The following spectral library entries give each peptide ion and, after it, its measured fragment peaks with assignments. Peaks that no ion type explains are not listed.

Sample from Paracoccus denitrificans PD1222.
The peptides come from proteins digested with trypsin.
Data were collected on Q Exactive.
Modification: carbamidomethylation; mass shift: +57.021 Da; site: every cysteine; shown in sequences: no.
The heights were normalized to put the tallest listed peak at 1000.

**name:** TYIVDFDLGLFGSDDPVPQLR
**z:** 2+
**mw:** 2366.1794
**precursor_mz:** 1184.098
m/z, I, annotation
175.119, 206, y1
237.123, 289, a2
265.119, 737, b2
288.202, 47, y2
328.187, 84, int. IVD
378.203, 352, b3
513.315, 981, y4
592.297, 44, b5
709.436, 1000, y6
824.461, 190, y7
1083.543, 412, y10
1230.613, 509, y11
1343.690, 179, y12
1400.721, 440, y13
1513.793, 170, y14
1628.821, 152, y15
1629.824, 191, y15 iso1
1775.898, 77, y16
1890.917, 183, y17
//
Assignment confidence: 99%